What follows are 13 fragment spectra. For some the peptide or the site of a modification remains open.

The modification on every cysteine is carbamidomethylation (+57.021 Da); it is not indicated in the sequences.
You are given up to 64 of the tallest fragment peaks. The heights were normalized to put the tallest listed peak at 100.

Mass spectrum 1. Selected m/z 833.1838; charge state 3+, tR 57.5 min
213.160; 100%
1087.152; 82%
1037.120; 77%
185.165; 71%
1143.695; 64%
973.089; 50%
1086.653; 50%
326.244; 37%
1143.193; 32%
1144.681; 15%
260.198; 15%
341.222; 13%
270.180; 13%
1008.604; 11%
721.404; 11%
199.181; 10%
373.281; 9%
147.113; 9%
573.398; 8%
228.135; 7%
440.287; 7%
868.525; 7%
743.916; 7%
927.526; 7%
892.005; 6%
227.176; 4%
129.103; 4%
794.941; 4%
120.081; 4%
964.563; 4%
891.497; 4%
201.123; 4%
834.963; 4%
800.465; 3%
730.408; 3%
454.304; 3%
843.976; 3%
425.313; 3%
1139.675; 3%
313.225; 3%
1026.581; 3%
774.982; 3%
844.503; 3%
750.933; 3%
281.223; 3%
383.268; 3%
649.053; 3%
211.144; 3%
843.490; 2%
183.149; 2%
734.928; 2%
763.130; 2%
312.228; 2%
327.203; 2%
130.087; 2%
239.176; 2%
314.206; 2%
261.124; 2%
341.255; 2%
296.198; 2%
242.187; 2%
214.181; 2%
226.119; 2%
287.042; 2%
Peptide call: VLIVGAPIWFRVPYSIISLLLK (0.90)
Labelled peaks: 120.08: Imm-F, 129.10: y1-H2O+, 130.09: y1-NH3+, 147.11: y1+, 183.15: internal-PI-CO, 185.17: a2+, 199.18: internal-LI-CO, 201.12: internal-SI, 211.14: internal-PI, 213.16: b2+, 226.12: internal-GAP, 227.18: internal-LI, 228.14: internal-VGA, 242.19: y2-H2O+, 260.20: y2+, 261.12: internal-PY, 270.18: internal-IVG, 296.20: internal-SII-H2O, 314.21: internal-SII, 326.24: b3+, 341.22: internal-IVGA, 373.28: y3+, 383.27: internal-LIVG, 425.31: b4+, 573.40: y5+, 774.98: y13++, 973.09: y16++, 1008.60: y17++, 1037.12: y18++, 1086.65: y19++, 1087.15: y19++ 13C, 1143.19: y20++, 1143.70: y20++ 13C

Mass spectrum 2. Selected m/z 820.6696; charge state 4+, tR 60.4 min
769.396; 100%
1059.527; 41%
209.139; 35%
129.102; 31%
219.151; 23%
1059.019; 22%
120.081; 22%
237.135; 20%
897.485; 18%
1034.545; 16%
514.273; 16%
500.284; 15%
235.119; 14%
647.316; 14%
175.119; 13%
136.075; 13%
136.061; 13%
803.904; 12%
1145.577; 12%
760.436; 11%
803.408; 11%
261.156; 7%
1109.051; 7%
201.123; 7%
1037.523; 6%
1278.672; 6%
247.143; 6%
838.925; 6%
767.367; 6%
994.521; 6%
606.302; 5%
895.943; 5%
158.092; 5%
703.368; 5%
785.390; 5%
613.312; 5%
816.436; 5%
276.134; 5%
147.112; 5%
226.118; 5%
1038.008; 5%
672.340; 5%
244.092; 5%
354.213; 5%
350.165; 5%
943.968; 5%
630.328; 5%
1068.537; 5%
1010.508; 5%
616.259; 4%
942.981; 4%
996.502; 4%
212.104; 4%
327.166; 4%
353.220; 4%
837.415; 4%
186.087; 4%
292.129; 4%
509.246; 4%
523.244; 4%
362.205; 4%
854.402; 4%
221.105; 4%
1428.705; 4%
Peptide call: KIYQNIQDGSLDLNAAESGVQHKPSAPQGGR at M+1 (0.90)
Labelled peaks: 136.08: Imm-Y, 158.09: y1-NH3+, 175.12: y1+, 186.09: internal-NA, 201.12: internal-SL, 226.12: internal-PQ, 244.09: internal-QD, 292.13: internal-YQ, 514.27: y5+, 630.33: b5-NH3+, 672.34: y7+, 703.37: y14++, 760.44: b6+, 769.40: y8+, 803.41: y16++, 803.90: y16++ 13C, 837.42: b15++, 838.93: y17++, 895.94: y18++, 897.49: y9+, 943.97: y19-NH3++, 1034.55: y10+, 1059.02: b20++, 1059.53: b20++ 13C, 1145.58: y11-NH3+, 1428.71: y28-H2O++

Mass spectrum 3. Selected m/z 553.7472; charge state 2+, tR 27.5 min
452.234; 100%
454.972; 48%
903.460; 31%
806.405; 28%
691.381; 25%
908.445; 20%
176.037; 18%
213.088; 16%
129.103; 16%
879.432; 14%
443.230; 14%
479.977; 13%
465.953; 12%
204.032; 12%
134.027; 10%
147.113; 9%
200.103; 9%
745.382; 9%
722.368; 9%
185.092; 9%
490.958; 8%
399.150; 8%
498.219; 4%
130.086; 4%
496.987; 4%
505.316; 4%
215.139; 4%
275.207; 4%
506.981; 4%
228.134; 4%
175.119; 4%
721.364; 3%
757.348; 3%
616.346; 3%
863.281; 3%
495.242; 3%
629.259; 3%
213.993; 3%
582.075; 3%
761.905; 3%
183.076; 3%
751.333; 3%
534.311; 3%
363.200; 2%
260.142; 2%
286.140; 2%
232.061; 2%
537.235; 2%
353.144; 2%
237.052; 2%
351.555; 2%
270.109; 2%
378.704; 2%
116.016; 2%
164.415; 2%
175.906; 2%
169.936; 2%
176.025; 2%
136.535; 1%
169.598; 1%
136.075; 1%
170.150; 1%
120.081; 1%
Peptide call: (carb)-CPDGEVMKK (0.90)
Labelled peaks: 129.10: y1-H2O+, 130.09: y1-NH3+, 147.11: y1+, 185.09: internal-PD-CO, 213.09: internal-PD, 260.14: internal-MK, 270.11: internal-PDG, 275.21: y2+, 286.14: internal-GEV, 399.15: internal-PDGE, 443.23: y8-H2O++, 452.23: y8++, 498.22: internal-PDGEV, 505.32: y4+, 616.35: y5-H2O+, 629.26: internal-PDGEVM, 691.38: y6+, 806.41: y7+, 903.46: y8+

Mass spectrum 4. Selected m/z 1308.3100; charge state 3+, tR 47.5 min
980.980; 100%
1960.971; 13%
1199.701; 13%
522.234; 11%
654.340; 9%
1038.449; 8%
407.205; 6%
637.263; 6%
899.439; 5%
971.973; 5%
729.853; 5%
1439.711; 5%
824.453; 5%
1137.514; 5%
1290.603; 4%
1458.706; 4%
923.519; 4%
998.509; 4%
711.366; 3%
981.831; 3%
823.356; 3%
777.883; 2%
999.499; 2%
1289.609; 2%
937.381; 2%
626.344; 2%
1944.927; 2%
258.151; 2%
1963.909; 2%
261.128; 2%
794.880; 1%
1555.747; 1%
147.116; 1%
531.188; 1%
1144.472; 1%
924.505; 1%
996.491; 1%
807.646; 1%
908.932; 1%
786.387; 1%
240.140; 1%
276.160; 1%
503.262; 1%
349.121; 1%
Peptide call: DSYVGDEAQSKRGILTLKYPIEHGIITNWDDMEK at M+1 (0.55) / DSYVGDEAQ(deam)SKRGILTLKYPIEHGIITNWDDMEK (0.05) / something else (0.40)
Labelled peaks, taking the likeliest candidate: 276.16: y2+, 899.44: y15++, 937.38: y7+, 971.97: y16-H2O++

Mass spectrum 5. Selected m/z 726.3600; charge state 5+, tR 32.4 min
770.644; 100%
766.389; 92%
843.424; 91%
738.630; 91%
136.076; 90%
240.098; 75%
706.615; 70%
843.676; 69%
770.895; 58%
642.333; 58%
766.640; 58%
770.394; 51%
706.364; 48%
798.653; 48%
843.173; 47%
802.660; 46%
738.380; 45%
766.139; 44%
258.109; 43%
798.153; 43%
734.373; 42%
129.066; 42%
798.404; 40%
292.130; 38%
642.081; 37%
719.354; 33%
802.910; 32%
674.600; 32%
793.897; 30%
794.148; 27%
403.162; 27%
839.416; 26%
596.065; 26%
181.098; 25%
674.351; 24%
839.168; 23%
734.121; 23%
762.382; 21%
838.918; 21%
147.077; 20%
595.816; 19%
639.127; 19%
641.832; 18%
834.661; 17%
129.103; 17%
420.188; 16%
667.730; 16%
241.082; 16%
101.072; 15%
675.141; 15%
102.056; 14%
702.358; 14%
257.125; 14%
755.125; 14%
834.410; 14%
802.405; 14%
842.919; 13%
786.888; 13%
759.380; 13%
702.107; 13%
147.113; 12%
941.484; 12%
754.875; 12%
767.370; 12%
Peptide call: (carb)-YTLQREVELKSRMLESLSCECEAIKQQQK (0.60) / something else (0.40)
Labelled peaks: 101.07: Imm-Q, 102.06: Imm-E, 129.10: y1-H2O+, 136.08: Imm-Y, 147.11: y1+, 834.41: b6+

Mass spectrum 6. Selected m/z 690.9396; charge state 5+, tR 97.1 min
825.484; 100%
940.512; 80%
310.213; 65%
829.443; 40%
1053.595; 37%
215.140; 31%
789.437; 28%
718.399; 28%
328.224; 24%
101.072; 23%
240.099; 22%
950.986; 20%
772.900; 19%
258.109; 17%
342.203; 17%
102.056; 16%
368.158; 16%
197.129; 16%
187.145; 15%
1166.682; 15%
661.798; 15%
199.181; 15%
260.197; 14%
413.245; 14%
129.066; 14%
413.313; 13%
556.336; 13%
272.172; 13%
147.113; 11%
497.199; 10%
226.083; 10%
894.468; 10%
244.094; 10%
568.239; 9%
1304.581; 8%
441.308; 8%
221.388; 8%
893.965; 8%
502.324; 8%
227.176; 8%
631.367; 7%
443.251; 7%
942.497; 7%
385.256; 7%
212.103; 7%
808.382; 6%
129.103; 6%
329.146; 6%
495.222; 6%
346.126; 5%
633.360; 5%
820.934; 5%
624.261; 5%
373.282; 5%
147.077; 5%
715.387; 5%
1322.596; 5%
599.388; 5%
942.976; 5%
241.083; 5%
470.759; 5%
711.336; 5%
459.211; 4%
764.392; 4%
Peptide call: EQQEAIEHIDEVQNEIDRLNEQASEEILK at M+1 (0.90)
Labelled peaks: 101.07: Imm-Q, 102.06: a1+, 129.10: y1-H2O+, 147.11: y1+, 187.15: y3++, 240.10: b2-H2O+, 241.08: b2-NH3+, 258.11: b2+, 260.20: y2+, 329.15: internal-QEA, 346.13: internal-SEE, 368.16: b3-H2O+, 373.28: y3+, 459.21: internal-SEEI, 495.22: internal-EHID, 497.20: b4-H2O+, 502.32: y4+, 568.24: b5-H2O+, 631.37: y5+, 661.80: b11++, 711.34: b12++, 715.39: y12++, 718.40: y6+, 764.39: y13-NH3++, 772.90: y13++, 789.44: y7+, 820.93: y14-NH3++, 829.44: y14++, 893.97: y15++, 894.47: y15++ 13C, 950.99: y16++, 1304.58: b11-H2O+, 1322.60: b11+

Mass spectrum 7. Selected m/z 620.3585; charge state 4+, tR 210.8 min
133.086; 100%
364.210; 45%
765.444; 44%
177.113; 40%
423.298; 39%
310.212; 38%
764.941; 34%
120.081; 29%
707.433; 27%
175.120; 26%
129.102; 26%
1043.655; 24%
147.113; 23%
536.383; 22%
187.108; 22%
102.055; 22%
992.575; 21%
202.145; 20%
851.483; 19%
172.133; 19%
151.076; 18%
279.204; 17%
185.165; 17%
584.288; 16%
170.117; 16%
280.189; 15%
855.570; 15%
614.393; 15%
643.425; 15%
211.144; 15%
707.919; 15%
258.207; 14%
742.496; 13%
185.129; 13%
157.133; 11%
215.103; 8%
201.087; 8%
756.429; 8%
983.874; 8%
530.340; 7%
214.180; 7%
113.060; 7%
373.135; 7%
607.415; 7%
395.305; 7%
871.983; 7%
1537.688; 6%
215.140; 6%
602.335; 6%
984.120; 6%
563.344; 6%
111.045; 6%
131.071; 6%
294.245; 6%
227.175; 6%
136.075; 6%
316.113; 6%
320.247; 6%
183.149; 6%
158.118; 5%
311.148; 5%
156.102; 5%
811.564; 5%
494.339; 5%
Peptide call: PLVIIAEDVDGEALSTLVLNRLK (0.99)
Labelled peaks: 102.06: Imm-E, 129.10: y1-H2O+, 147.11: y1+, 183.15: a2+, 211.14: b2+, 310.21: b3+, 316.11: internal-AED, 373.14: internal-DGEA, 395.31: a4+, 423.30: b4+, 530.34: y4+, 536.38: b5+, 607.42: b6+, 614.39: y11++, 643.43: y5+, 707.43: y13++, 742.50: y6+, 756.43: y14-NH3++, 764.94: y14++, 765.44: y14++ 13C, 851.48: b8+, 855.57: y7+, 871.98: y16++, 1043.66: y9+

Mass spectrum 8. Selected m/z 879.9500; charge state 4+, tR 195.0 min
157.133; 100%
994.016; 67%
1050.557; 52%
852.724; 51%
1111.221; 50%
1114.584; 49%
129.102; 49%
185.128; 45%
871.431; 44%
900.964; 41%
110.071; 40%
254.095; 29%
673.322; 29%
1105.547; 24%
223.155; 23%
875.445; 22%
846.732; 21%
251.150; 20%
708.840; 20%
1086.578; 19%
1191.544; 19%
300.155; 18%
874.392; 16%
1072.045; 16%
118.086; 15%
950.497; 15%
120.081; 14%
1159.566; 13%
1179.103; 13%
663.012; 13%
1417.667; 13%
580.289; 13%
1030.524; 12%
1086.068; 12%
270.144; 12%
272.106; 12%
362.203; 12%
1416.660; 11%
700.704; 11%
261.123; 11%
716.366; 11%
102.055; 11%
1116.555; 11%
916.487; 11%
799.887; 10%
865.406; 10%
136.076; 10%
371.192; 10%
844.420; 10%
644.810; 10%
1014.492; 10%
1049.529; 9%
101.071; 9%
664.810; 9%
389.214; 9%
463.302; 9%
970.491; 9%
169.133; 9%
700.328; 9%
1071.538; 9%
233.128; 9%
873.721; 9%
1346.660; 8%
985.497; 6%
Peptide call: AIDALREFNEEGALSVLQQFKESDLSHVQNK at M+1 (0.90)
Labelled peaks: 101.07: Imm-Q, 102.06: Imm-E, 110.07: Imm-H, 120.08: Imm-F, 129.10: y1-H2O+, 157.13: a2+, 185.13: b2+, 300.16: b3+, 371.19: b4+, 389.21: y3+, 580.29: b10++, 644.81: b11++, 663.01: y17+++, 664.81: b12-NH3++, 673.32: b12++, 700.33: b13-NH3++, 700.70: y18+++, 708.84: b13++, 716.37: y12++, 799.89: b15-H2O++, 844.42: y14++, 875.45: prec-NH3++++, 900.96: y15++, 916.49: b8+, 950.50: y16++, 970.49: b18-NH3++, 985.50: y17-NH3++, 994.02: y17++, 1030.52: b9+, 1050.56: y18++, 1086.07: y19++, 1086.58: y19++ 13C, 1111.22: y29+++, 1114.58: y20++, 1116.56: b20++, 1159.57: b10+, 1179.10: y21++, 1416.66: b13+, 1417.67: b13+ 13C

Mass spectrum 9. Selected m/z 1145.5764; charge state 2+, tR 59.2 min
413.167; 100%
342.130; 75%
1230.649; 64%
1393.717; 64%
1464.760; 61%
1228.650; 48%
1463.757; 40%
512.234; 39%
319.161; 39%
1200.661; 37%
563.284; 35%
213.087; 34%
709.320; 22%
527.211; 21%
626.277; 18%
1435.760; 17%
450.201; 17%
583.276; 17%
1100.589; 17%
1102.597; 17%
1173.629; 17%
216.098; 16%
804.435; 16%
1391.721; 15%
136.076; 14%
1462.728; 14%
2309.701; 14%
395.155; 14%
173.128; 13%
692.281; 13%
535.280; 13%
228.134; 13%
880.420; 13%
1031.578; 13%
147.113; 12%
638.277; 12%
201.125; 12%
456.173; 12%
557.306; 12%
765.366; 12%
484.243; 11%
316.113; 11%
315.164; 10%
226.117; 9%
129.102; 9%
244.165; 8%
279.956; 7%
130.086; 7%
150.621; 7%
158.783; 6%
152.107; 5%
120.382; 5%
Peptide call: SINPDEAVAYGAAVQAAVLMGDK (0.99)
Labelled peaks: 129.10: y1-H2O+, 130.09: y1-NH3+, 136.08: Imm-Y, 147.11: y1+, 173.13: a2+, 201.13: b2+, 315.16: b3+, 316.11: internal-DEA, 319.16: y3+, 342.13: internal-PDE, 413.17: internal-PDEA, 450.20: y4+, 456.17: internal-NPDE, 512.23: internal-PDEAV, 563.28: y5+, 583.28: internal-PDEAVA, 638.28: b6-H2O+, 709.32: b7-H2O+, 804.44: y8+, 1102.60: y11+, 1173.63: y12+, 1230.65: y13+, 1393.72: y14+, 1464.76: y15+

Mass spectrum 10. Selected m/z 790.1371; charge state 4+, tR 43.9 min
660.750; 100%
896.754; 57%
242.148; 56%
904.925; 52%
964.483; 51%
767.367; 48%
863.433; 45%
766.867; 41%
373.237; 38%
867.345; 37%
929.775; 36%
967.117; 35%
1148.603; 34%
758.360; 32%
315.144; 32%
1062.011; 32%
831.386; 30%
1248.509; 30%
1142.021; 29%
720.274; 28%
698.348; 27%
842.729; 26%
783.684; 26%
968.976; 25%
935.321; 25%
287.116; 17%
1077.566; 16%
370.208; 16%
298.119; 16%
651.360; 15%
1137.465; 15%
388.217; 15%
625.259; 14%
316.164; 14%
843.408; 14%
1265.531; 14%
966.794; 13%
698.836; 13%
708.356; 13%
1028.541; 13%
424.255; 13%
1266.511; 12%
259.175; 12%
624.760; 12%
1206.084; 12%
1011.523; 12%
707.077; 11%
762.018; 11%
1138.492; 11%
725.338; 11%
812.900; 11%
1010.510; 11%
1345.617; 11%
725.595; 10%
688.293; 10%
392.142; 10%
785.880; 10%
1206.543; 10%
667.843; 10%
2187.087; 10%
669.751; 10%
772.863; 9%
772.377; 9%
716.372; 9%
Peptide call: AGLQVYNKCWKFEHCNFNDVTTRLR at M+1 (0.90)
Labelled peaks: 242.15: b3+, 370.21: b4+, 373.24: y6++, 698.35: y11++, 708.36: y16+++, 758.36: y12-NH3++, 766.87: y12++, 767.37: y12++ 13C, 812.90: b13++, 831.39: y13++, 896.75: y20+++, 904.93: y14++, 929.78: y21+++, 968.98: y15++, 1062.01: y16++, 1142.02: y17++, 1206.08: y18++, 1206.54: b19++

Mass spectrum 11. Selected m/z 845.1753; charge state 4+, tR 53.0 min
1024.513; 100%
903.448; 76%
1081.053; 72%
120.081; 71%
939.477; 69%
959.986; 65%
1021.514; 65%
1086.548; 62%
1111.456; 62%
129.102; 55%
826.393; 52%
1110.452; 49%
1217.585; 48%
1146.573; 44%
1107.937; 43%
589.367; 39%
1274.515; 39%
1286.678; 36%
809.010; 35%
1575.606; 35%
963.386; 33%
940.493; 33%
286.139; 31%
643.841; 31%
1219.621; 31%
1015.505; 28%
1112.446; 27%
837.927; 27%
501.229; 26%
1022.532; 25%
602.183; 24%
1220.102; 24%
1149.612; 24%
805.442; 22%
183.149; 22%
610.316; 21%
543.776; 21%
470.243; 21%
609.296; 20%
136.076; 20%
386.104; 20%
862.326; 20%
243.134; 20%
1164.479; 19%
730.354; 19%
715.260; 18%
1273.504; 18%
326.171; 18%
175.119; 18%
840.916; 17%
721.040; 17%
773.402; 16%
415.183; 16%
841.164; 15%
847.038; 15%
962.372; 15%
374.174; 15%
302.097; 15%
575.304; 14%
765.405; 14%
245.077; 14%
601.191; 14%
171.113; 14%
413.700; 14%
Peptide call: KQDEPIDLFMIEIMEMKHKSETDTSLIR (0.99)
Labelled peaks: 120.08: b2-H2O++, 175.12: y1+, 243.13: internal-IE, 245.08: internal-DE, 326.17: internal-PID, 374.17: internal-MIE, 413.70: b7++, 470.24: b8++, 501.23: b4+, 543.78: b9++, 575.30: y10++, 589.37: y5+, 609.30: b10++, 643.84: y11++, 721.04: y18+++, 730.35: b12++, 773.40: y13++, 805.44: y7+, 826.39: b7+, 837.93: y14++, 840.92: prec-NH3++++, 841.16: prec-NH3++++ 13C, 903.45: y15++, 939.48: b8+, 959.99: y16++, 1015.51: y17-H2O++, 1021.51: y9+, 1024.51: y17++, 1081.05: y18++, 1086.55: b9+, 1146.57: y19++, 1149.61: y10+, 1217.59: b10+, 1220.10: y20++, 1286.68: y11+

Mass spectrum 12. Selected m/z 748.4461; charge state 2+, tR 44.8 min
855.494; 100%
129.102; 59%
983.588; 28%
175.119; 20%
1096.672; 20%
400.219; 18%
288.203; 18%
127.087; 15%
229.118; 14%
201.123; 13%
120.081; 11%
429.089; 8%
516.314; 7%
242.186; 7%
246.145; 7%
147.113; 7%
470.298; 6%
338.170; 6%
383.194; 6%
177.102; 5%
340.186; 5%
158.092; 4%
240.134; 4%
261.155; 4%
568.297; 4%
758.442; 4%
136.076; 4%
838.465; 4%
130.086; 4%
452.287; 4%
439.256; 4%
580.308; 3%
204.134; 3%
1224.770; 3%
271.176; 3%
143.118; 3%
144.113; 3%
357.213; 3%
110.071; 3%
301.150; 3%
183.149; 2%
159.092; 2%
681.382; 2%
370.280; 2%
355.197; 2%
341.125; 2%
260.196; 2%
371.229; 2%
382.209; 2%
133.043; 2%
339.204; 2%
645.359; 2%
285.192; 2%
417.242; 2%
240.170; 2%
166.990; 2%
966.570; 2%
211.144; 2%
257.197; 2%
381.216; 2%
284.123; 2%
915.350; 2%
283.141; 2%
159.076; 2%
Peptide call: (carb)-VEKLKPLEVELR (0.99)
Labelled peaks: 158.09: y1-NH3+, 175.12: y1+, 183.15: internal-PL-CO, 201.12: internal-EV-CO, 211.14: internal-PL, 229.12: internal-EV, 242.19: internal-KL, 271.18: y2-NH3+, 288.20: y2+, 340.19: internal-PLE, 370.28: internal-KLK, 371.23: internal-EKL, 382.21: b3-H2O+, 383.19: b3-NH3+, 400.22: b3+, 417.24: y3+, 439.26: internal-PLEV, 516.31: y4+, 568.30: internal-PLEVE, 645.36: y5+, 681.38: internal-PLEVEL, 758.44: y6+, 838.47: y7-NH3+, 855.49: y7+, 966.57: y8-NH3+, 983.59: y8+, 1096.67: y9+, 1224.77: y10+

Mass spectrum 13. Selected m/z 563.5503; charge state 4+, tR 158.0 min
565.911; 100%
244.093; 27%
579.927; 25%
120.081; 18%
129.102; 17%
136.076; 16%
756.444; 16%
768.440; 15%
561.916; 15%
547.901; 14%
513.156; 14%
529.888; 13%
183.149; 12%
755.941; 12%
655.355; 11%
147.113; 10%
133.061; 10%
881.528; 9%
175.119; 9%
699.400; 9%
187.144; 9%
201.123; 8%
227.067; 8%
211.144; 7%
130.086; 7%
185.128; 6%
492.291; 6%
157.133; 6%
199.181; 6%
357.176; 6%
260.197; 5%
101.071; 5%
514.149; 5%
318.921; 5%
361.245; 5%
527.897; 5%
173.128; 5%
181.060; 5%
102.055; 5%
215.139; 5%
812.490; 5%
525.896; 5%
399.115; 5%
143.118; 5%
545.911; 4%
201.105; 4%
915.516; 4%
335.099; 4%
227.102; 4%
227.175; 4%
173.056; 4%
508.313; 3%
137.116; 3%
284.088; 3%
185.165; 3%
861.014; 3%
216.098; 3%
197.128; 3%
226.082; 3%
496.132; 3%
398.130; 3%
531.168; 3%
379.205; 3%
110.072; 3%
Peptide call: QN(deam)GDDPLLTYRFPPKFTLK (0.99)
Labelled peaks: 101.07: a1+, 120.08: Imm-F, 129.10: y1-H2O+, 130.09: y1-NH3+, 136.08: Imm-Y, 147.11: y1+, 216.10: a2+, 226.08: b2-H2O+, 227.07: b2-NH3+, 244.09: b2+, 260.20: y2+, 284.09: b3-NH3+, 361.25: y3+, 398.13: b4-H2O+, 399.12: b4-NH3+, 508.31: y4+, 513.16: b5-H2O+, 531.17: b5+, 699.40: y11++, 755.94: y12++, 756.44: y12++ 13C, 812.49: y13++, 861.01: y14++

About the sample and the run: Taxonomy: Homo sapiens. Proteins were proteolysed with trypsin. Ions fragmented via HCD.